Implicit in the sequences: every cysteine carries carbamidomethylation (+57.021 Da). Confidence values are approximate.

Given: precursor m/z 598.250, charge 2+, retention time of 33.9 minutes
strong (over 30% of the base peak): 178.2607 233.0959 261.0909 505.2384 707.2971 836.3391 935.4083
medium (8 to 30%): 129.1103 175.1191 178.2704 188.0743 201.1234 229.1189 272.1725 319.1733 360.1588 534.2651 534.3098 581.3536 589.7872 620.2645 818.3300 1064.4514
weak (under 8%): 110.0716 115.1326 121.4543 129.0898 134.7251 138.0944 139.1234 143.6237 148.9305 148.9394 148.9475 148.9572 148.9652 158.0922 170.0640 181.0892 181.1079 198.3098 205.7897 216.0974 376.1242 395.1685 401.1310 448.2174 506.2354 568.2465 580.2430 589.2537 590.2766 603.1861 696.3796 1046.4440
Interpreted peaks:
175.1191 y(1) +R
319.1733 y(3) +GS
448.2174 y(4) +E
505.2384 y(5) +G
620.2645 y(6) +D
707.2971 y(7) +S
836.3391 y(8) +E
935.4083 y(9) +V
1064.4514 y(10) +E
261.0909 b(2) +ME
360.1588 b(3) +V
158.0922 y(1)-NH3
818.3300 y(8)-H2O
1046.4440 y(10)-H2O
233.0959 a(2)
201.1234 int. EV-CO
229.1189 int. EV
Ranked matches:
  MEVESDGEGSR: firm, 99%
Formula: C45H74N14O22S | Theoretical neutral mass: 1194.4823 Da | From protein: C4-dicarboxylate transport sensor protein (dctB, Q2K5Z7) | Protein positions: 601-611 | Order taken from the database: G9-S10

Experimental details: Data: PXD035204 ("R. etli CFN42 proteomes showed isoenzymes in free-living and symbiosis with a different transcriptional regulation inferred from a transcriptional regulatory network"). The specimen is from Rhizobium etli CFN 42. Recorded for this sample: strain: CFN42; material: free-living cells; setting: free-living culture; time: 6 h growth; medium: minimal medium with ammonium chloride and succinate. The digest was prepared with trypsin. Instrument and fragmentation method: LTQ, HCD.